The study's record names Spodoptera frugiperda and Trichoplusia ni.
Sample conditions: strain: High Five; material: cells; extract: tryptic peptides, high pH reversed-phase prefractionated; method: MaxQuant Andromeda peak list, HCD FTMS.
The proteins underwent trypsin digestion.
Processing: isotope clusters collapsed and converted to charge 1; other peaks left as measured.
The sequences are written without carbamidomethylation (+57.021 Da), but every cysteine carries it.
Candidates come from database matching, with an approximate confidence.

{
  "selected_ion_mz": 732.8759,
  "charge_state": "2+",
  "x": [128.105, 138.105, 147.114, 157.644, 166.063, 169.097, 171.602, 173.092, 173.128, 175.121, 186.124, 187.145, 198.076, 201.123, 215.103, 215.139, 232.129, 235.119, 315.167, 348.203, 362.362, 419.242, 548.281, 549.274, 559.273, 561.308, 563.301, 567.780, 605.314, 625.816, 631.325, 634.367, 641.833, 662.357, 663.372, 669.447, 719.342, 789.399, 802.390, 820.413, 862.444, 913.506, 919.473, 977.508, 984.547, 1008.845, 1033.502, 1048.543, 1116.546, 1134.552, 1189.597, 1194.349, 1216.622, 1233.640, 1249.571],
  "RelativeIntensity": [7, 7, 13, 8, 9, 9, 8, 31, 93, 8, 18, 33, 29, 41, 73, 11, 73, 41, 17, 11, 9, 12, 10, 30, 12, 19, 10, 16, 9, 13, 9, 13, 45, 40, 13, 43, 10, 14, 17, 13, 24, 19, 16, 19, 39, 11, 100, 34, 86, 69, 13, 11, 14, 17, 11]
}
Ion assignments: 232.129 -> y2 +NV | 201.123 -> b2 +SI | 315.167 -> b3 +N | 549.274 -> b5 +PH | 662.357 -> b6 +L | 862.444 -> b8 +AE | 919.473 -> b9 +G | 1033.502 -> b10 +N | 1134.552 -> b11 +T | 567.780 -> b11^2 | 1233.640 -> b12 +V | 215.103 -> y2-NH3 | 1116.546 -> b11-H2O | 559.273 -> b11-NH3^2 | 173.128 -> a2 | 634.367 -> a6 | 235.119 -> internal PH | 348.203 -> internal PHL | 419.242 -> internal PHLA | 548.281 -> internal PHLAE
Match: SINPHLAEGNTVNV
Confidence: very high
Modified residues: none
Theoretical neutral mass: 1463.7369 Da
Error: +0.3 ppm
Matched intensity: 57%
Protein: Late endosomal/lysosomal adaptor and MAPK and MTOR activator 4 (LOC113498659, A0A7E5W1S7)
Residues the ladder does not order: S1-I2, P4-H5, A7-E8, N13-V14